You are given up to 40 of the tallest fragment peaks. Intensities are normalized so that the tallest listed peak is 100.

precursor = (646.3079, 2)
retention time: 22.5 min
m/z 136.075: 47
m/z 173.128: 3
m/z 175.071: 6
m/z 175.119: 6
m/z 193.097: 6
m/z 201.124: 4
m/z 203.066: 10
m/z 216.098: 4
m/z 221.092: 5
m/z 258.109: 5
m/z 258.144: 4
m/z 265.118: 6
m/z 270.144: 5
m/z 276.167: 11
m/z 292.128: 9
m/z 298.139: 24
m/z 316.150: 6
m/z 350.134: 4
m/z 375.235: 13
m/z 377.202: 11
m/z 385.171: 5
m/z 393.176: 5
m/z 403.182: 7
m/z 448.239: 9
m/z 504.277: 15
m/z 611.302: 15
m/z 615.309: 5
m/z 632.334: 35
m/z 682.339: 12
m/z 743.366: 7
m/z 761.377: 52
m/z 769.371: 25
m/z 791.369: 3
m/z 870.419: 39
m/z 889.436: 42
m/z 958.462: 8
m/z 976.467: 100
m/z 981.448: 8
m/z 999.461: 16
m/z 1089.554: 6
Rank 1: DSLSQEQEVTR, 99%
Modified residues: none | Molecular formula: C51H86N16O23 | Monoisotopic mass: 1290.6052 Da | Mass error: -3.0 ppm | Explained intensity: 62% | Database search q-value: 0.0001 | Protein: Bacterial non-heme ferritin (ftnA, Q99SZ3) | Precursor neutral mass: 1290.601 Da
Assignments: 173.128 is internal SL-CO; 175.071 is a2; 175.119 is y1; 201.124 is internal SL; 203.066 is b2; 216.098 is internal SQ; 258.109 is internal QE; 276.167 is y2; 298.139 is b3-H2O; 316.150 is b3; 375.235 is y3; 385.171 is b4-H2O; 403.182 is b4; 504.277 is y4; 615.309 is y5-NH3; 632.334 is y5; 743.366 is y6-H2O; 761.377 is y6; 889.436 is y7; 958.462 is y8-H2O; 976.467 is y8; 1089.554 is y9

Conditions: The sample is from Staphylococcus aureus. Sample conditions: extract: insoluble protein fraction, trypsin digest. Proteins were cut into peptides with trypsin. The instrument in this experiment was Q Exactive.